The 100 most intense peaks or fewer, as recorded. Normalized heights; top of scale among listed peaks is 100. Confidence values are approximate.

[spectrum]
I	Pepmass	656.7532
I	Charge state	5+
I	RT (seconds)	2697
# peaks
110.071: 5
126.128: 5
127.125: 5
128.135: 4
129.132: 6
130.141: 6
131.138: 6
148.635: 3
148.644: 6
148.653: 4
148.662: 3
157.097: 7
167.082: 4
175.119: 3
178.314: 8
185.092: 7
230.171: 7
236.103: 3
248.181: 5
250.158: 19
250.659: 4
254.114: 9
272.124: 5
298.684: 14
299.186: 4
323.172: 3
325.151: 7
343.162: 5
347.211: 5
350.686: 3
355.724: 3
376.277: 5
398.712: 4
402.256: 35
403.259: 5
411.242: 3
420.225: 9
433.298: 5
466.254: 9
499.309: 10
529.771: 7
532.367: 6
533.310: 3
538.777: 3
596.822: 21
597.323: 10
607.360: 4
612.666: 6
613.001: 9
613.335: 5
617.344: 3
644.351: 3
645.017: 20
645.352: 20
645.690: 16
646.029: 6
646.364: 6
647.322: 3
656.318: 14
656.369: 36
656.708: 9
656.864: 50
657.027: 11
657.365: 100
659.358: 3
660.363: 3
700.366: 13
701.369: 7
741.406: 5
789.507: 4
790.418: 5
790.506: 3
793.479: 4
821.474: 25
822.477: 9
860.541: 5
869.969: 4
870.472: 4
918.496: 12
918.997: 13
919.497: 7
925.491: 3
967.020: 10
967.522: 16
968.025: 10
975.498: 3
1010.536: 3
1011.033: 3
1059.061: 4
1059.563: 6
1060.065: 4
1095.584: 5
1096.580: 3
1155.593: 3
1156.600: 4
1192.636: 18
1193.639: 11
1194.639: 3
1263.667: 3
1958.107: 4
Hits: {"[+229.1629]-TAPPPQPSSAPSPPPQIHAPPGQLPHPHGR": "90%"}
PTMs: a TMT 6/10/11-plex tag on the N-terminus | Molecular formula: C145[13C]4H228N43[15N]O40 | Theoretical neutral mass: 3278.7264 Da | Precursor error: +1.0 ppm | Bond coverage: 14 of 29 | Taxon: Arabidopsis thaliana | Neutral mass: 3278.730 Da
Ions assigned: 175.119 y1 | 466.254 y4 | 700.366 y6 | 350.686 y6^2 | 1095.584 y10 | 1192.636 y11 | 596.822 y11^2 | 1263.667 y12 | 869.969 y16^2 | 918.496 y17^2 | 612.666 y17^3 | 967.020 y18^2 | 645.017 y18^3 | 1010.536 y19^2 | 1059.061 y20^2 | 402.256 b2 | 499.309 b3 | 821.474 b6 | 398.712 y7-NH3^2 | 793.479 a6 | 157.097 internal PS-CO | 167.082 internal PS-H2O | 185.092 internal PS | 254.114 internal PSS-H2O | 272.124 internal PSS | 323.172 internal PPQ | 343.162 internal PSSA | 420.225 internal PPPQ | 533.310 internal PPPQI | 644.351 internal PPQIHA | 110.071 imm H | 230.171 cleaved tag | 126.128 reporter | 127.125 reporter | 128.135 reporter | 129.132 reporter | 130.141 reporter | 131.138 reporter | 403.259 b2 13C | 597.323 y11^2 13C | 613.001 y17^3 13C | 613.335 y17^3 13C2 | 645.352 y18^3 13C | 645.690 y18^3 13C2 | 646.029 y18^3 13C3 | 701.369 y6 13C | 822.477 b6 13C | 870.472 y16^2 13C | 918.997 y17^2 13C | 919.497 y17^2 13C2 | 967.522 y18^2 13C | 968.025 y18^2 13C2 | 1011.033 y19^2 13C | 1059.563 y20^2 13C | 1060.065 y20^2 13C2 | 1096.580 y10 13C | 1193.639 y11 13C | 1194.639 y11 13C2

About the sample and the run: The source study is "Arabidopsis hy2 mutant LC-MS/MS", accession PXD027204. Taxon: Arabidopsis thaliana. Sample conditions: strain: Col-4; material: seedlings; genotype: wild type; medium: half-strength Murashige and Skoog, 1% sucrose, agar; fraction: 5. Digestion enzyme: trypsin. MS/MS on Orbitrap Fusion Lumos, fragmentation by HCD.